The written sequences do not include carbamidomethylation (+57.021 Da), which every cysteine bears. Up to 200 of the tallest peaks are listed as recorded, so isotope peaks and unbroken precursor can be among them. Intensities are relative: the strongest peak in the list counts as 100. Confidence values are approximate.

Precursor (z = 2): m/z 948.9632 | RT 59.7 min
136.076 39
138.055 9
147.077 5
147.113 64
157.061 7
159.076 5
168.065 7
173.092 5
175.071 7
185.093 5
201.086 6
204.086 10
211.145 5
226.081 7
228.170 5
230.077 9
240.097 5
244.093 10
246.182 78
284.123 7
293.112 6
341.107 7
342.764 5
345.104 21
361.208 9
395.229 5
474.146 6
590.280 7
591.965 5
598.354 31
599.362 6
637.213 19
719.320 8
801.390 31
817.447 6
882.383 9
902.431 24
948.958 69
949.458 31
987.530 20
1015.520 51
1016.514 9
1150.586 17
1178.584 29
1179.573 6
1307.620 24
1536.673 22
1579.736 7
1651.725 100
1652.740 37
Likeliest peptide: LGLMRDDTIYENDDVK
Confidence: firm, 99%
Chemical formula: C80H129N21O30S
Calculated mass: 1895.8935 Da
Mass error: +9.7 ppm
Explained intensity: 77%
Bond coverage: 8 of 15
Taxon: Felis catus
Stretches of unproven order: L1-D7, N12-D13
Identified fragments: 1651.725 (b14) | 246.182 (y2) | 948.958 (precursor²⁺) | 147.113 (y1) | 1015.520 (b9) | 136.076 (imm. Y) | 1652.740 (b14 13C) | 949.458 (precursor²⁺ 13C) | 801.390 (b7) | 1178.584 (b10) | 902.431 (b8) | 1307.620 (b11) | 345.104 (int. NDD) | 987.530 (a9) | 1150.586 (a10) | 244.093 (int. EN) | 230.077 (int. ND) | 882.383 (y7) | 361.208 (y3) | 719.320 (y6) | 590.280 (y5) | 226.081 (int. EN-H2O) | 474.146 (int. ENDD) | 293.112 (int. YE) | 228.170 (y2-H2O)

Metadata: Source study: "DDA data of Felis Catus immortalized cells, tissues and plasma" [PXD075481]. Sampled organism(s): Felis catus. The enzyme used for digestion was trypsin. Peptides were fragmented with HCD and the spectra were recorded on Q Exactive HF.